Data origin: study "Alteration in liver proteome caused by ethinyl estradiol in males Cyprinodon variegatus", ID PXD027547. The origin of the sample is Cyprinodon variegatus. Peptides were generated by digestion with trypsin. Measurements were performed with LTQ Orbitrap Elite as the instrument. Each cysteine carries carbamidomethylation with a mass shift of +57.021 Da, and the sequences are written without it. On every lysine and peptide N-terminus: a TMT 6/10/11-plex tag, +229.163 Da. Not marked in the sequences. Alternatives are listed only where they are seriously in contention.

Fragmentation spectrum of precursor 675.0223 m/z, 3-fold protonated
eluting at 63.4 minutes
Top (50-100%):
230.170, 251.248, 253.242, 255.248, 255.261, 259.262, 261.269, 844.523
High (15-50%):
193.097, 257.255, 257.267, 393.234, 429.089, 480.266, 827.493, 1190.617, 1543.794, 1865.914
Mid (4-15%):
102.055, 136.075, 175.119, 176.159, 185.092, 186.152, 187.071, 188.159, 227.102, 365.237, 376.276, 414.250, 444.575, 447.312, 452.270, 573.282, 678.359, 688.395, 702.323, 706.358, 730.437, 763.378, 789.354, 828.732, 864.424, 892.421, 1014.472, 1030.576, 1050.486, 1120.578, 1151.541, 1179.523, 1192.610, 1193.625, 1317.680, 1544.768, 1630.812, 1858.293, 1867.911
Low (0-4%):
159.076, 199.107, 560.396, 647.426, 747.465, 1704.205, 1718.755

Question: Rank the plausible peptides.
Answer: YSPEGETGEPGTGKR (prob. 99%)

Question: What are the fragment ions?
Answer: 175.119 is y1, 747.465 is y5, 844.523 is y6, 1030.576 is y8, 1317.680 is y11, 1543.794 is y13, 1630.812 is y14, 393.234 is b1, 480.266 is b2, 706.358 is b4, 763.378 is b5, 892.421 is b6, 1050.486 is b8, 1179.523 is b9, 730.437 is y5-NH3, 827.493 is y6-NH3, 414.250 is y6-NH3++, 365.237 is a1, 452.270 is a2, 678.359 is a4, 864.424 is a6, 1151.541 is a9, 102.055 is immonium E, 136.075 is immonium Y, 230.170 is tag ion

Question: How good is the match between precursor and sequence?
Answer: Calculated m/z: 675.0214; error: +1.3 ppm.

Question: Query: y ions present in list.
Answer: y1, y5, y6, y8, y11, y13 and y14.

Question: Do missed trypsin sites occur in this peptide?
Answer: The missed-cleavage count is 1, with no cut after K14.

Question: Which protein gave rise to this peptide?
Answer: Phenylalanine-4-hydroxylase (A0A3Q2D4E9), residues 30 to 44.